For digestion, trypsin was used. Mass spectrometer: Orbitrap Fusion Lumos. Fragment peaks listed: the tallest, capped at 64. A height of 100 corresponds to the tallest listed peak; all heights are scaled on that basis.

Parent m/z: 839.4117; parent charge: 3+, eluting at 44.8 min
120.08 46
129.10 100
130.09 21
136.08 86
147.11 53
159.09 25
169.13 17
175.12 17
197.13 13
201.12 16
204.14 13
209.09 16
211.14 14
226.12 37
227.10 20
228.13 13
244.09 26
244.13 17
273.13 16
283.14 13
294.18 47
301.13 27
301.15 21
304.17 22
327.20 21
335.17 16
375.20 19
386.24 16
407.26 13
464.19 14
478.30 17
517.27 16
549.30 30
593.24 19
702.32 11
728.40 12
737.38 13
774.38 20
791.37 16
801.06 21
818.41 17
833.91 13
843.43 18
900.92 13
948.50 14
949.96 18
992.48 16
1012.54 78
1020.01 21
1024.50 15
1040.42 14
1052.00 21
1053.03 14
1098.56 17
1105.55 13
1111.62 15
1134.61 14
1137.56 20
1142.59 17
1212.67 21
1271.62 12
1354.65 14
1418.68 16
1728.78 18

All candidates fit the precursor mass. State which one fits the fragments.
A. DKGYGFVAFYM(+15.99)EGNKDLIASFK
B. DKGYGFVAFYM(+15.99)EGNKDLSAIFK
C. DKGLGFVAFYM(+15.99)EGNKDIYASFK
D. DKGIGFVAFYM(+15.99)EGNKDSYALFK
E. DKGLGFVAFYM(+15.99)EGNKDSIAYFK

D (DKGIGFVAFYM(+15.99)EGNKDSYALFK). Series b and y, matched ions: 4 for A, 7 for B, 14 for C, 17 for D and 14 for E.

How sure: 99%
Peak annotations: immonium F (120.08) | y1-H2O (129.10) | y1-NH3 (130.09) | immonium Y (136.08) | y1 (147.11) | y3++ (204.14) | b2-H2O (226.12) | b2-NH3 (227.10) | int(GIG) (228.13) | b2 (244.13) | b3-H2O (283.14) | y2 (294.18) | b3 (301.15) | int(GFV) (304.17) | int(GIGF) (375.20) | y3 (407.26) | y4 (478.30) | y6 (728.40) | y13++ (791.37) | y21+++ (801.06) | y7 (843.43) | y16++ (949.96) | y18-CH4SO++ (1020.01) | y18++ (1052.00) | b10 (1098.56) | y10 (1142.59) | y11 (1271.62) | y12 (1418.68) | y14 (1728.78)